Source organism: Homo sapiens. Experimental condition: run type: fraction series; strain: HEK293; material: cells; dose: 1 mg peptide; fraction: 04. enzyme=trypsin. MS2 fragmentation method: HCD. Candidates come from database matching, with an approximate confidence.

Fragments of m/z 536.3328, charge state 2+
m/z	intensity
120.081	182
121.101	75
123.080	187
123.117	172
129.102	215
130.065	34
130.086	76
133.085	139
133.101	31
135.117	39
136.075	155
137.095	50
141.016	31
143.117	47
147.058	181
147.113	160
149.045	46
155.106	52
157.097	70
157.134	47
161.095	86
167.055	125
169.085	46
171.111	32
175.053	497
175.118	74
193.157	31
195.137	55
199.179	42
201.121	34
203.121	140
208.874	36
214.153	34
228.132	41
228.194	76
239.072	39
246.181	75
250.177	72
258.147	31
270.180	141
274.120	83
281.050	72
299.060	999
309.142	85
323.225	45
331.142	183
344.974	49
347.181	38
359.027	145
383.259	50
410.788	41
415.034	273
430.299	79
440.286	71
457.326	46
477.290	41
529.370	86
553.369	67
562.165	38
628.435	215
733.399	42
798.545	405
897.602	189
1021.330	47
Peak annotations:
147.113  y1 +K
246.181  y2 +V
430.299  y4 +AI
529.370  y5 +V
628.435  y6 +V
798.545  y8 +GL
897.602  y9 +V
175.053  b1 +(carb)-M
274.120  b2 +V
331.142  b3 +G
129.102  y1-18
130.086  y1-17
147.058  a1
270.180  internal VGL
Match: (carb)-MVGLVVAIVK
Conf.: 0.99
Mods: carbamylation on the N-terminus | Formula: C49H90N12O12S | Mass error: -1.1 ppm | Backbone bonds with an ion: 8 of 9 | Protein match: Pseudouridylate synthase 1 homolog (PUS1, Q9Y606) | Position in protein: 297-306 | Observed mass: 1070.651 Da